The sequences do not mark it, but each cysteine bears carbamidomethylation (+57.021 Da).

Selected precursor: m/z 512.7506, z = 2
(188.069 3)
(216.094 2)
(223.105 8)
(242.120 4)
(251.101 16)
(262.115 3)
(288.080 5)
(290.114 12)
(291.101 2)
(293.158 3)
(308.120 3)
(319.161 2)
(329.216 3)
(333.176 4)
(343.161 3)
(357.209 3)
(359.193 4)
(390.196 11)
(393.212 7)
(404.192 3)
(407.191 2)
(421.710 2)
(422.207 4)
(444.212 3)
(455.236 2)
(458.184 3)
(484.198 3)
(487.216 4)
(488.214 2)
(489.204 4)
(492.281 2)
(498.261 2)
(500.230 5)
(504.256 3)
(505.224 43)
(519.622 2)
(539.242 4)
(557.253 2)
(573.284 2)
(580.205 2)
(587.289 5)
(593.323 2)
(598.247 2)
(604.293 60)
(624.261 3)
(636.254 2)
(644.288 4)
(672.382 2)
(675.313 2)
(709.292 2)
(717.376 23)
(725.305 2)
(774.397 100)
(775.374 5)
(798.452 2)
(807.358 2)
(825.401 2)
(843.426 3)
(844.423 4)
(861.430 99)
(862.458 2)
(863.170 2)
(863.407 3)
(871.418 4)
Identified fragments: 333.18 is y3 | 390.20 is y4 | 505.22 is y5 | 604.29 is y6 | 717.38 is y7 | 359.19 is y7++ | 774.40 is y8 | 861.43 is y9 | 251.10 is b2 | 308.12 is b3 | 807.36 is b8 | 487.22 is y5-H2O | 843.43 is y9-H2O | 422.21 is y9-H2O++ | 290.11 is b3-H2O | 223.11 is a2 | 288.08 is int DGD
Peptide: YSGLVDGDAK [99%]
Mods: none; Monoisotopic mass: 1023.4873 Da; Precursor mass error: -0.6 ppm; Matched intensity: 76%; Bond coverage: 8 of 9; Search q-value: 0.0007; Source protein: Outer membrane protein beta-barrel domain-containing protein (Fjoh_2314, A5FHH3); Organism: Flavobacterium johnsoniae; Observed mass: 1023.487 Da; Specificity: one end was not made by the enzyme; Order not fixed by the main ion series: A9-K10

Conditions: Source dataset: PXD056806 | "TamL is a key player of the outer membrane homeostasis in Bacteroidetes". Source organism: Flavobacterium johnsoniae. Recorded for this sample: medium: CYE medium. Enzymatic digestion was performed using trypsin. Instrument: timsTOF Pro.